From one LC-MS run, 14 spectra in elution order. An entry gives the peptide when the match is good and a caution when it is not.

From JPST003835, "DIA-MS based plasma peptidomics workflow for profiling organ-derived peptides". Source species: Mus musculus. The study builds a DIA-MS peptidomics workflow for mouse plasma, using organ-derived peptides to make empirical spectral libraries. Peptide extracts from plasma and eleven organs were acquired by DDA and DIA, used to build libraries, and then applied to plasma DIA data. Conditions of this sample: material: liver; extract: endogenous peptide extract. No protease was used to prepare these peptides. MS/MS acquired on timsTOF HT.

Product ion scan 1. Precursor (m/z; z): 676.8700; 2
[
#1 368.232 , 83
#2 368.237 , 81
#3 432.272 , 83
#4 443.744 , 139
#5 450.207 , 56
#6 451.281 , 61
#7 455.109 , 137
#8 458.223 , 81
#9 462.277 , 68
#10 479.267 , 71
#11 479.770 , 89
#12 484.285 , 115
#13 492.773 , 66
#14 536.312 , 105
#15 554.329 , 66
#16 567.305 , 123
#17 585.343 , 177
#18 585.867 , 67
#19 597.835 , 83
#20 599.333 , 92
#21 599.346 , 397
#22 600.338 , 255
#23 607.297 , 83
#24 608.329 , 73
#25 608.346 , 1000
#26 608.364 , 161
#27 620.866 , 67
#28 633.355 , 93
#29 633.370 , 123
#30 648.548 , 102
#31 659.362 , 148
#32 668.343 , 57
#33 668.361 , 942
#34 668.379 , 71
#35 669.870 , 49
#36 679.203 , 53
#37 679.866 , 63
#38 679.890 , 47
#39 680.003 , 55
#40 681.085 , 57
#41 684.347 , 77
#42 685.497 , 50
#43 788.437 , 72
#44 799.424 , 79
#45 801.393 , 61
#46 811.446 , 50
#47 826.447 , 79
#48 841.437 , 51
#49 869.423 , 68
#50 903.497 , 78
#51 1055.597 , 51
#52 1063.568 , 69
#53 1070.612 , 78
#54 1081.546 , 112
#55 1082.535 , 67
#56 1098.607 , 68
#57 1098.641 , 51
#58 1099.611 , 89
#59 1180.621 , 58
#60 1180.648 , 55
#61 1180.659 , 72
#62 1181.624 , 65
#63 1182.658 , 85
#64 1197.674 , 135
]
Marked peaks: 368.232 y(3), 536.312 y(5)-H2O, 554.329 y(5), 597.835 y(11)(2+), 599.333 b(12)(2+), 633.355 y(12)(2+), 668.361 prec-NH3(2+), 799.424 b(8), 811.446 y(8), 869.423 b(9)-NH3, 1070.612 a(11), 1098.607 b(11), 1099.611 b(11) M+1, 1180.648 b(12)-NH3, 1197.674 b(12)
Candidate peptides:
#1 SARARAGESVLVH: 90%
Theoretical neutral mass: 1351.7320 Da
Precursor mass error: -4.9 ppm
Cleavages seen: 7 of 12

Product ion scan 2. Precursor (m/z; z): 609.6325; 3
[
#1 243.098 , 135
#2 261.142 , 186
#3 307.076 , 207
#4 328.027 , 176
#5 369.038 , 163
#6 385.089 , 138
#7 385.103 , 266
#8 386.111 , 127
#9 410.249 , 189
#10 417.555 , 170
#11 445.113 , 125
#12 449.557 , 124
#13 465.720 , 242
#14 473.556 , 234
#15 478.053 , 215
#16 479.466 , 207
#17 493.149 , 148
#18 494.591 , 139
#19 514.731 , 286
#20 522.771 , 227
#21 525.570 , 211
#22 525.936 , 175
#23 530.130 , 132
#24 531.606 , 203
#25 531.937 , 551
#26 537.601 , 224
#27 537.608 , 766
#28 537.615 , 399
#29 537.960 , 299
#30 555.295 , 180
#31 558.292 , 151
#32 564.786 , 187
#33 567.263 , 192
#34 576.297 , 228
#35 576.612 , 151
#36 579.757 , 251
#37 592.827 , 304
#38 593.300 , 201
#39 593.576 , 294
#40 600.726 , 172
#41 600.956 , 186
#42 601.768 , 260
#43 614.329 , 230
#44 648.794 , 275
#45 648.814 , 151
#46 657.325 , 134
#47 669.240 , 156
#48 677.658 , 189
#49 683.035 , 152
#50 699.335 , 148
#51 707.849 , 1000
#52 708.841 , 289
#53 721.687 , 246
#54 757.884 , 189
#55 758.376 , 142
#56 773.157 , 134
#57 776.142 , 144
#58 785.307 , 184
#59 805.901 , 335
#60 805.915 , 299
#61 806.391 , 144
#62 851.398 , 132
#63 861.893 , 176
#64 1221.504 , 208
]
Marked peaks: 537.608 y(15)(3+), 564.786 y(10)(2+), 593.300 y(11)(2+), 648.814 y(12)-NH3(2+), 657.325 y(12)(2+), 699.335 b(7), 707.849 y(13)(2+), 805.901 y(15)(2+)
Candidate peptides:
#1 TDPVTQGNQMNGSPKPR: 90%
Theoretical neutral mass: 1825.8741 Da
Precursor mass error: +0.9 ppm
Cleavages seen: 5 of 16

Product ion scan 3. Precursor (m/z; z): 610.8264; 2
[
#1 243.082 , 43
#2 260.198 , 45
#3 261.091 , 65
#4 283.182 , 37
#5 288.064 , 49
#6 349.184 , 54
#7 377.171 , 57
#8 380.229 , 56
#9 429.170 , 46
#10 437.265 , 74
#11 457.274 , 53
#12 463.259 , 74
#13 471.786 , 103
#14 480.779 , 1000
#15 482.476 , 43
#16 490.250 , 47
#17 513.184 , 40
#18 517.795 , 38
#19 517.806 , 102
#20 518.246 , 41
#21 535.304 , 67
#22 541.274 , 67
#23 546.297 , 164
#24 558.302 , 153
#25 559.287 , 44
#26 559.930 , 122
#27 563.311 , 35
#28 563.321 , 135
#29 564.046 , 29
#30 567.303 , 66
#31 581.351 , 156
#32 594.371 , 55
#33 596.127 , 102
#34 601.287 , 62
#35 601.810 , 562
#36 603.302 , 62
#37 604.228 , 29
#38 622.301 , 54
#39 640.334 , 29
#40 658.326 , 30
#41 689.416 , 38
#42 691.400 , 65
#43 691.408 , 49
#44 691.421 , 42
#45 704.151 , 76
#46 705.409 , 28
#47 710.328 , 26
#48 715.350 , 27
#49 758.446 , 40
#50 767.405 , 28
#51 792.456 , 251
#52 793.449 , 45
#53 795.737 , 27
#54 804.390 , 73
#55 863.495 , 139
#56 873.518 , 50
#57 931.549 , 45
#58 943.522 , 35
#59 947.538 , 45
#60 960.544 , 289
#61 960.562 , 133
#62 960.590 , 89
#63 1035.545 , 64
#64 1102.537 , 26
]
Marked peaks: 243.082 b(2)-H2O, 261.091 b(2), 349.184 y(3), 480.779 y(9)(2+), 546.297 y(10)(2+), 558.302 b(10)(2+), 563.311 y(5), 601.810 prec-H2O(2+), 658.326 b(6), 691.408 y(6), 792.456 y(7), 863.495 y(8), 943.522 y(9)-NH3, 960.544 y(9)
Candidate peptides:
#1 EMPATKTLSRS: 90%
Theoretical neutral mass: 1219.6231 Da
Precursor mass error: +12.4 ppm
Cleavages seen: 8 of 10

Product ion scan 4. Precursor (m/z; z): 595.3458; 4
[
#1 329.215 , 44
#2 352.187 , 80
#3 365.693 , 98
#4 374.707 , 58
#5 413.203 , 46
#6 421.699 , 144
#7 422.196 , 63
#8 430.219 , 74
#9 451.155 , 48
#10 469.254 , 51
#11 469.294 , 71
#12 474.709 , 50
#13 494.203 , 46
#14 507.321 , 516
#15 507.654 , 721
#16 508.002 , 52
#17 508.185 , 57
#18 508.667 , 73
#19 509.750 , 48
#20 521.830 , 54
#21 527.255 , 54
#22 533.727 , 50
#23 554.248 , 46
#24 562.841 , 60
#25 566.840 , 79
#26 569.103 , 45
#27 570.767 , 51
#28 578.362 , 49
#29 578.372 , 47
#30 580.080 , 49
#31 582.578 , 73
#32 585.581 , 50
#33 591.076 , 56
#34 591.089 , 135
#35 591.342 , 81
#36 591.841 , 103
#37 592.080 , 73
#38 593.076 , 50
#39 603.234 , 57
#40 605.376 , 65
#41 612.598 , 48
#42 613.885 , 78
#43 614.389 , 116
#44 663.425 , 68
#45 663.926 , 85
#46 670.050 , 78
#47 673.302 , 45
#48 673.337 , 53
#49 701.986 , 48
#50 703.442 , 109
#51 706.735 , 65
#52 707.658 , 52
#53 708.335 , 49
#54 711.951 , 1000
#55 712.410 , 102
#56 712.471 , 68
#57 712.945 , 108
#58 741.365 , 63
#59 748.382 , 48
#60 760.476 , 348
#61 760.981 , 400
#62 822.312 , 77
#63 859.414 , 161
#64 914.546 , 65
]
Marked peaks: 329.215 y(6)(2+), 421.699 b(7)-NH3(2+), 430.219 b(7)(2+), 507.321 y(14)(3+), 507.654 y(14)(3+) M+1, 521.830 y(9)(2+), 527.255 b(9)(2+), 578.372 y(10)(2+), 591.089 prec-NH3(4+), 591.342 prec-NH3(4+) M+1, 605.376 y(11)-NH3(2+), 613.885 y(11)(2+), 614.389 y(11)(2+) M+1, 663.425 y(12)(2+), 663.926 y(12)(2+) M+1, 703.442 y(13)-NH3(2+), 711.951 y(13)(2+), 712.410 y(19)(3+), 760.476 y(14)(2+), 760.981 y(14)(2+) M+1, 859.414 b(7), 914.546 y(8)
Candidate peptides:
#1 DKKEETQPPVALKKEGIRRVG: 90%
Theoretical neutral mass: 2377.3441 Da
Precursor mass error: +4.2 ppm
Cleavages seen: 9 of 20

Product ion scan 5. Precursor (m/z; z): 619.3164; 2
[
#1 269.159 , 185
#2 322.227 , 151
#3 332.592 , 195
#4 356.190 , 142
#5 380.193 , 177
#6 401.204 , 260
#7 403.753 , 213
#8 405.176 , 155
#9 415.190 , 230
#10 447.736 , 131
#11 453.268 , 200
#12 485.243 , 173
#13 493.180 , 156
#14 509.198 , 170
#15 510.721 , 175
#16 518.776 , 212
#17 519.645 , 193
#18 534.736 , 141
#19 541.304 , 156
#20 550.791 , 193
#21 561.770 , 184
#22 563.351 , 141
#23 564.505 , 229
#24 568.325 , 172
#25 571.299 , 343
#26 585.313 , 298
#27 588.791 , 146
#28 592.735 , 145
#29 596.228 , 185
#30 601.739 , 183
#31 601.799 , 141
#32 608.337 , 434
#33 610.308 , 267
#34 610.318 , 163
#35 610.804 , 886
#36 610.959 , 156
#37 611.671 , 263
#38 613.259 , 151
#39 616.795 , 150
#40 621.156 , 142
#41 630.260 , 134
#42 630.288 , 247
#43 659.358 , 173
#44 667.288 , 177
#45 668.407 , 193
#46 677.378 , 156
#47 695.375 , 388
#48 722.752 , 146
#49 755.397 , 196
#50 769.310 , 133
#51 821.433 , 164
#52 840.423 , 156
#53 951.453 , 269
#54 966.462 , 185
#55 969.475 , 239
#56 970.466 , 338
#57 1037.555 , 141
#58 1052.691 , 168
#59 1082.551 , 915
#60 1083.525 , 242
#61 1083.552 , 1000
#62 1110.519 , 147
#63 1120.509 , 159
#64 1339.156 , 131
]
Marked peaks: 269.159 y(2), 380.193 y(3)-H2O, 415.190 b(4), 485.243 b(9)(2+), 608.337 y(5), 610.308 prec-H2O(2+), 610.804 prec-NH3(2+), 613.259 b(6)-NH3, 630.288 b(6), 695.375 y(6), 840.423 b(8), 951.453 b(9)-H2O, 969.475 b(9), 1082.551 b(10), 1083.552 b(10) M+1
Candidate peptides:
#1 KGDNQSPIELH: 90%
Theoretical neutral mass: 1236.6099 Da
Precursor mass error: +6.8 ppm
Cleavages seen: 6 of 10

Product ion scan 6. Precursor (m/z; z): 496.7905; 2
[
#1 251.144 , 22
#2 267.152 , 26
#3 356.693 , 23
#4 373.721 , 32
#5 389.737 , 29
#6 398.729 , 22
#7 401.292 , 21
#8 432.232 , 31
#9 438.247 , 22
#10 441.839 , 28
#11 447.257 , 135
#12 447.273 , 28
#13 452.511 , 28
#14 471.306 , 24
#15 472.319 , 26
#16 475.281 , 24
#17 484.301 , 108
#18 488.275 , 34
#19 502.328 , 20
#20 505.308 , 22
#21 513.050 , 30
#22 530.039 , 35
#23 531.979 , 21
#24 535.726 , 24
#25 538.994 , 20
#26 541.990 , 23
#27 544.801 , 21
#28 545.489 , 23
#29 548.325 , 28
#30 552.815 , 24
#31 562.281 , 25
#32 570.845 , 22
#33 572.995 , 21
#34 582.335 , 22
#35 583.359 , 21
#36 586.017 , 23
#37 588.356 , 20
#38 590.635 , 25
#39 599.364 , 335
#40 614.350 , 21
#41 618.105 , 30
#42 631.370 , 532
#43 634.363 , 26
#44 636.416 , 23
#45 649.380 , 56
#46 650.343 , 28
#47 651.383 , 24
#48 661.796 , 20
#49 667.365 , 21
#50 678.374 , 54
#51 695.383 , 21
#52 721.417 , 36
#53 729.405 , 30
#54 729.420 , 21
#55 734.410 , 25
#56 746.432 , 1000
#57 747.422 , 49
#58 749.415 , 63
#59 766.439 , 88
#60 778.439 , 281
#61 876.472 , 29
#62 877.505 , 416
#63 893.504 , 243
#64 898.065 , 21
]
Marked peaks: 373.721 y(6)(2+), 447.257 y(7)(2+), 471.306 y(4), 484.301 internal QRAK, 488.275 prec-NH3(2+), 582.335 y(5)-NH3, 599.364 y(5), 678.374 b(5), 721.417 a(6), 729.405 y(6)-NH3, 746.432 y(6), 749.415 b(6), 876.472 y(7)-NH3, 877.505 b(7), 893.504 y(7)
Candidate peptides:
#1 VFFQRAKP: 99%
Theoretical neutral mass: 991.5603 Da
Precursor mass error: +6.2 ppm
Cleavages seen: 7 of 7

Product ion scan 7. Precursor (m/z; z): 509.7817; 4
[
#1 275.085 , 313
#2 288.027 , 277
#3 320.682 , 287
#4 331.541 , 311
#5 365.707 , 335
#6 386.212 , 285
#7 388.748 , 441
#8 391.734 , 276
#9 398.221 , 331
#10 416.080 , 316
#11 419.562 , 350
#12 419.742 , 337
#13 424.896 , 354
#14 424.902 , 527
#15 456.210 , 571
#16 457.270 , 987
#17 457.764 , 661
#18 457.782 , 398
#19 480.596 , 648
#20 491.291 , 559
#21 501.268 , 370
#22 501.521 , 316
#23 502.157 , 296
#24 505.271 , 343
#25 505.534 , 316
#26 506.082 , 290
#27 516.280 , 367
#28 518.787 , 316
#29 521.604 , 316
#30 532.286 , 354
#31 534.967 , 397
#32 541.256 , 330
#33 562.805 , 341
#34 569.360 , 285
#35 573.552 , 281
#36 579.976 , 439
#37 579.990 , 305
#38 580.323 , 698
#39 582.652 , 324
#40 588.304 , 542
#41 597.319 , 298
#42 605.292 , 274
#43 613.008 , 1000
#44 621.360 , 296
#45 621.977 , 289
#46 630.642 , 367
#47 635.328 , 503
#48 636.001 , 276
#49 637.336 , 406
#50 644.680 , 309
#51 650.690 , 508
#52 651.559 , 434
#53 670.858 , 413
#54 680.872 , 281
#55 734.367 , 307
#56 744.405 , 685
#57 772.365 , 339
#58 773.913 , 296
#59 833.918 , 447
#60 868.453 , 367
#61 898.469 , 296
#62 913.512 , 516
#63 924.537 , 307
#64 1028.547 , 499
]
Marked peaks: 424.896 y(11)(3+), 457.270 y(8)(2+), 505.271 prec-H2O(4+), 505.534 prec-NH3(4+), 532.286 b(5)-NH3, 579.990 y(15)(3+), 588.304 y(10)(2+), 613.008 y(16)(3+), 744.405 y(13)(2+), 913.512 y(8), 1028.547 y(9)
Candidate peptides:
#1 AQVHLKSPFDPDNKRVKG: 90%
Theoretical neutral mass: 2035.0963 Da
Precursor mass error: +0.7 ppm
Cleavages seen: 7 of 17

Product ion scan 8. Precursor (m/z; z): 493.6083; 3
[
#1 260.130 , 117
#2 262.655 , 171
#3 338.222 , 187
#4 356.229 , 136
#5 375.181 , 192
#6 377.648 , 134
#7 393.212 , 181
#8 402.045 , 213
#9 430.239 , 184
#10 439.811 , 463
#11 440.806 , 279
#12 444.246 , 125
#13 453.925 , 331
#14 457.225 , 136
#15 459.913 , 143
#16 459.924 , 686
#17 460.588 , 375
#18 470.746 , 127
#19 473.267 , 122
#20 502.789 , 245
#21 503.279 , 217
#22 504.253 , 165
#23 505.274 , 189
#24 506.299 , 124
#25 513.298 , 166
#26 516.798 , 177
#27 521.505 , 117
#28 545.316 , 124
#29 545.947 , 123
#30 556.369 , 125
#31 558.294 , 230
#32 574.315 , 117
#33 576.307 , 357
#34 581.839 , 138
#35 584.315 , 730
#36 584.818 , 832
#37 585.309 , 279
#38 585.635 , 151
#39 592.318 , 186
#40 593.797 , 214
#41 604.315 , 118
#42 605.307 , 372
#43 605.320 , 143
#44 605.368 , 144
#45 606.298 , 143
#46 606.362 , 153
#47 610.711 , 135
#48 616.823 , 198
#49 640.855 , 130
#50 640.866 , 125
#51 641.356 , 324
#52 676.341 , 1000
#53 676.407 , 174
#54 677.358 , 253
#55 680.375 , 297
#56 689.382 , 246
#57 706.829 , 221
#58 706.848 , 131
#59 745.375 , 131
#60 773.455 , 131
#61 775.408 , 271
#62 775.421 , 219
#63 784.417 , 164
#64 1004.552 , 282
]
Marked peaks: 393.212 internal YTK, 459.924 y(12)(3+), 502.789 y(9)(2+), 504.253 y(4), 506.299 internal LYTK, 558.294 b(5)-H2O, 576.307 b(5), 584.315 y(10)(2+), 584.818 y(10)(2+) M+1, 605.307 y(5), 640.855 y(11)(2+), 676.341 y(6), 680.375 y(12)-H2O(2+), 689.382 y(12)(2+), 775.408 y(7), 1004.552 y(9)
Candidate peptides:
#1 TPLYTKVATWGNK: 99%
Theoretical neutral mass: 1477.7929 Da
Precursor mass error: +6.9 ppm
Cleavages seen: 9 of 12

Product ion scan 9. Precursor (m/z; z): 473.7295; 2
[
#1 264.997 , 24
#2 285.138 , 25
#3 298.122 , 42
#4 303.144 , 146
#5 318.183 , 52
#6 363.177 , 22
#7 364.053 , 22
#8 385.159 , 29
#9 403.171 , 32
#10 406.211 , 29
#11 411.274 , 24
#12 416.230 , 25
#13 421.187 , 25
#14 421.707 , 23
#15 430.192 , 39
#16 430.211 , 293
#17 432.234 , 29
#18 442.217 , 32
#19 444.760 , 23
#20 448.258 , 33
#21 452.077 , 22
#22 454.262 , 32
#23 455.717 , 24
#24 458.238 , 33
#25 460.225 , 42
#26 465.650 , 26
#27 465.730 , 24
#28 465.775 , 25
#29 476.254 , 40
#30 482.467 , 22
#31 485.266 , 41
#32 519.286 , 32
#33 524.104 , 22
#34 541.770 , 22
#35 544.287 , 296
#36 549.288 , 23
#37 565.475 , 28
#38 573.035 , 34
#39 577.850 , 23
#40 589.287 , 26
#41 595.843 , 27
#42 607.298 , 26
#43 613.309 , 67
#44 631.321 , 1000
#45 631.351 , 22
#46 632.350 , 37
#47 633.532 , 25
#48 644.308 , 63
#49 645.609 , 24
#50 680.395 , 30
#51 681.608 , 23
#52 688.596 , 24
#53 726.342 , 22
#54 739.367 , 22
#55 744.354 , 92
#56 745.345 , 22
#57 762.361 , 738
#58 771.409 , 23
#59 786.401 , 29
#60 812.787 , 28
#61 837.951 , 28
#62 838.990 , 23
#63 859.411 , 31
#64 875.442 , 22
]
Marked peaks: 298.122 b(3)-H2O, 303.144 y(2), 318.183 internal GLF, 385.159 b(4)-H2O, 416.230 y(3), 430.211 y(8)(2+), 544.287 y(5), 613.309 y(6)-H2O, 631.321 y(6), 644.308 b(7), 744.354 y(7)-H2O, 762.361 y(7), 859.411 y(8)
Candidate peptides:
#1 SPMSAGLFH: 99%
Theoretical neutral mass: 945.4378 Da
Precursor mass error: +7.0 ppm
Cleavages seen: 6 of 8

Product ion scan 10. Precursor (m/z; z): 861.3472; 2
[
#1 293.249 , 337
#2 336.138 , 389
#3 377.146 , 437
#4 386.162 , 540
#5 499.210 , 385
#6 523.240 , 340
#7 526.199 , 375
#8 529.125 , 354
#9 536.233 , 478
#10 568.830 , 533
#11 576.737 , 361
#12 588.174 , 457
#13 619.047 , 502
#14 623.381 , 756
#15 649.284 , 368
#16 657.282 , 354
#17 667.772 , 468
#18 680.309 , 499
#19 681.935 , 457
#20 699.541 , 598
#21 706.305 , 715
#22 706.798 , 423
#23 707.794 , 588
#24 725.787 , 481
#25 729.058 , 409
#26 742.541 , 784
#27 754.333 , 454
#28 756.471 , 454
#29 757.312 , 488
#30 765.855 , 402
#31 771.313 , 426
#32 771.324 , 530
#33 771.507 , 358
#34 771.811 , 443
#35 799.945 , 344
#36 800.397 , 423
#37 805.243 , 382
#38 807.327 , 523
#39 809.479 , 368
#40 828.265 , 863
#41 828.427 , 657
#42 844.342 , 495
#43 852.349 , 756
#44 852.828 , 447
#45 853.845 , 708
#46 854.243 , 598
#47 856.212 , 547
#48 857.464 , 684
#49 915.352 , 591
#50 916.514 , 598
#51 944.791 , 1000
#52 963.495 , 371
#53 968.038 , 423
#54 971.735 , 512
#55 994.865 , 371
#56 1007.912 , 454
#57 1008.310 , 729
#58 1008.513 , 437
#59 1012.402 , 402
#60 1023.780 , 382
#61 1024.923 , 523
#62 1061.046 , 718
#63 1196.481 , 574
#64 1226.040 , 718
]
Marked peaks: 526.199 b(4), 807.327 y(6), 852.828 prec-NH3(2+), 915.352 b(7), 1012.402 b(8), 1196.481 y(9)
Candidate peptides:
#1 WSDHPEYPFHDEY: 90%
Theoretical neutral mass: 1720.6794 Da
Precursor mass error: +0.3 ppm
Cleavages seen: 3 of 12

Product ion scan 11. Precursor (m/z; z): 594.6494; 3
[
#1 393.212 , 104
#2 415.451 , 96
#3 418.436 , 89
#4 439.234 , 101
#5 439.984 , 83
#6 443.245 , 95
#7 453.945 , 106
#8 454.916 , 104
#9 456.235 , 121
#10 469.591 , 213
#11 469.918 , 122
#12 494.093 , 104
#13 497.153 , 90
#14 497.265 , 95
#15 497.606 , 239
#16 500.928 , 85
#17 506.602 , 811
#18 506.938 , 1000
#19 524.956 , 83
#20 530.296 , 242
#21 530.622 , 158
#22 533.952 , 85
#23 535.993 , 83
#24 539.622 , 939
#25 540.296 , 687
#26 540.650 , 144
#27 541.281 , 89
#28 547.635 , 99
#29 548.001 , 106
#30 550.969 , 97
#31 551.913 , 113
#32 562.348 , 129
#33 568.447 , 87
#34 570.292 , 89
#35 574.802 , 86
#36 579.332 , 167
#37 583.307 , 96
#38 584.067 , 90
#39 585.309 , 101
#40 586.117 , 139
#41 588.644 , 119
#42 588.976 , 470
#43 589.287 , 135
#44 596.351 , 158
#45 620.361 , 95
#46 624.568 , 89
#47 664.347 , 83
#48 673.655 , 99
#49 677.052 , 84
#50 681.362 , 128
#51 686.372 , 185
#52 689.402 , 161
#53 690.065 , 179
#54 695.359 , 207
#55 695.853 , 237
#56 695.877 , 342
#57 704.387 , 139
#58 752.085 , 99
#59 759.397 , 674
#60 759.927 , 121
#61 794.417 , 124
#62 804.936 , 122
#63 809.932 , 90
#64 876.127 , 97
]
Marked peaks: 393.212 y(3), 588.644 prec-H2O(3+), 588.976 prec-NH3(3+), 686.372 b(12)-H2O(2+), 695.359 b(12)(2+), 759.397 b(13)(2+), 794.417 b(7)
Candidate peptides:
#1 SSFKRTSPFLTHQVF: 60%

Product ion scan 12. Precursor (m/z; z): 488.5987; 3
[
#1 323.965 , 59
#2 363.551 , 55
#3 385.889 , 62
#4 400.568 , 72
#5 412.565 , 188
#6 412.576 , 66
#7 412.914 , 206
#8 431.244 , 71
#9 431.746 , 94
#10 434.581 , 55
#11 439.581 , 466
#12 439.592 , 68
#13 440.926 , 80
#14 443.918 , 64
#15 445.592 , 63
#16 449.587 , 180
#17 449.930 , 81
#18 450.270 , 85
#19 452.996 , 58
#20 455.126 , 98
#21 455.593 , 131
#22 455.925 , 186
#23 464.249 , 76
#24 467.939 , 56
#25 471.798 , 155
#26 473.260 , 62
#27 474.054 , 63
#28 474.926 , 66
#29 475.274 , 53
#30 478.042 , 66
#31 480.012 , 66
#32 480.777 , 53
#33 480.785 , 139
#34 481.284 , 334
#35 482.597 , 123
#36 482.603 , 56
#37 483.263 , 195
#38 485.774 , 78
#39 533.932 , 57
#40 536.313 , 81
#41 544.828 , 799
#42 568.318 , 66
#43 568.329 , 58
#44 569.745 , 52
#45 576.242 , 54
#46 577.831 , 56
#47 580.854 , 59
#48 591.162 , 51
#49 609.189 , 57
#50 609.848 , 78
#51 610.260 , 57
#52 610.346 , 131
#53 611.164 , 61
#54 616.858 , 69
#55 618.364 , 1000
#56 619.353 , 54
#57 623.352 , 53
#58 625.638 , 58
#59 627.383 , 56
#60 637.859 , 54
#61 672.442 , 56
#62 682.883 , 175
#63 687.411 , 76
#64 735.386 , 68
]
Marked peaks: 363.551 y(8)(3+), 412.576 y(9)(3+), 431.244 y(6)(2+), 455.593 y(10)(3+), 455.925 y(10)(3+) M+1, 480.777 y(7)(2+), 482.597 prec-H2O(3+), 536.313 y(8)-NH3(2+), 544.828 y(8)(2+), 568.329 y(4), 609.848 y(9)-NH3(2+), 618.364 y(9)(2+), 682.883 y(10)(2+)
Candidate peptides:
#1 (ac)-GEFKVHRVRFF: 90%
Theoretical neutral mass: 1462.7834 Da
Precursor mass error: -6.2 ppm
Cleavages seen: 6 of 10

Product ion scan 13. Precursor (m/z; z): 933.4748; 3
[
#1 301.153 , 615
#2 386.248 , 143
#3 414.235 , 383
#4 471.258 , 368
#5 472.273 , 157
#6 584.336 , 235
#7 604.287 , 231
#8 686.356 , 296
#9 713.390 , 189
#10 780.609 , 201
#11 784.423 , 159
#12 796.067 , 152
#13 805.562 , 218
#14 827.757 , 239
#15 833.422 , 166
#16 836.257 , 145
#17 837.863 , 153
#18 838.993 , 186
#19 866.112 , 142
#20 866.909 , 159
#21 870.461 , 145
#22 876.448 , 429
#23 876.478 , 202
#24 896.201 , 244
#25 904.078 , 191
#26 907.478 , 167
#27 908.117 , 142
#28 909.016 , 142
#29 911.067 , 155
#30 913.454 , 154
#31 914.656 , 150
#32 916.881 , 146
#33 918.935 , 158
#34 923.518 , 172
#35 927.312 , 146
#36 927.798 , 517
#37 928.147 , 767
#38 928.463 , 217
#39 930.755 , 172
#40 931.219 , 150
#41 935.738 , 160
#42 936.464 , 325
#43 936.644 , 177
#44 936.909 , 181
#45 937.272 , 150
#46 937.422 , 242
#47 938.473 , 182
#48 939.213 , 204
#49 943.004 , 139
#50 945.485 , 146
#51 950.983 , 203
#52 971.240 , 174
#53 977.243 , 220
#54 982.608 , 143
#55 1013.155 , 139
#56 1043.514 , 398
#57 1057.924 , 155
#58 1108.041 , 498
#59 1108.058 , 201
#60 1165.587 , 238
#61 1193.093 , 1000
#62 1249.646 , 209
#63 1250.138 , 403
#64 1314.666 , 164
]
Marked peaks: 301.153 b(3), 414.235 b(4), 471.258 b(5), 584.336 b(6), 604.287 y(4), 686.356 y(11)(2+), 713.390 b(7), 784.423 y(13)(2+), 833.422 y(21)(3+), 870.461 b(16)(2+), 927.798 prec-NH3(3+), 1043.514 y(17)(2+), 1108.041 y(18)(2+), 1193.093 y(20)(2+), 1249.646 y(21)(2+), 1250.138 y(21)(2+) M+1, 1314.666 y(10)
Candidate peptides:
#1 ATQIGIEWNMSPVGRVTPKEWRDQ: 90%
Theoretical neutral mass: 2797.3970 Da
Precursor mass error: +2.0 ppm
Cleavages seen: 10 of 23

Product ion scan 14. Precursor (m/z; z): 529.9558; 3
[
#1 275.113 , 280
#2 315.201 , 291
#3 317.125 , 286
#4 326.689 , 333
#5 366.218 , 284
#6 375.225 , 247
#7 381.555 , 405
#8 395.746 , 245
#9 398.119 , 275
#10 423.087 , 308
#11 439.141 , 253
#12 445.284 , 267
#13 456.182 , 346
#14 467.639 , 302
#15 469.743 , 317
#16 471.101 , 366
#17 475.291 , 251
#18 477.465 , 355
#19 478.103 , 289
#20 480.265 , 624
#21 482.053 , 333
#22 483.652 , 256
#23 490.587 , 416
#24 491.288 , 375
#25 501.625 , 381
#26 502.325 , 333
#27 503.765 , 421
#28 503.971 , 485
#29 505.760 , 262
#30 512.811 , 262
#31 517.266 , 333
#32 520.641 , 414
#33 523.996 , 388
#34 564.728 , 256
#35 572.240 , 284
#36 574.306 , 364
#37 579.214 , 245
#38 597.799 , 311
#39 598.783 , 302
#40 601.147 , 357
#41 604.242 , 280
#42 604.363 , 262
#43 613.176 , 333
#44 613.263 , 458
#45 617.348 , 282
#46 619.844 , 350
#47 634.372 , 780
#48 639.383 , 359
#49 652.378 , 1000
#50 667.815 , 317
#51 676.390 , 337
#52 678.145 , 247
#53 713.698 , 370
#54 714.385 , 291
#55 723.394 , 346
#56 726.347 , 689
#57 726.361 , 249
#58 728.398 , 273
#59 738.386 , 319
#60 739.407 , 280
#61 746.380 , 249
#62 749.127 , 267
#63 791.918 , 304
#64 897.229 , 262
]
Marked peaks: 326.689 b(6)(2+), 366.218 b(7)-H2O(2+), 375.225 b(7)(2+), 613.263 y(5), 634.372 b(6)-H2O, 652.378 b(6), 726.347 y(6)
Candidate peptides:
#1 LGRLPDPLLKDM(ox)FG: 90%
Theoretical neutral mass: 1586.8490 Da
Precursor mass error: -2.2 ppm
Cleavages seen: 4 of 13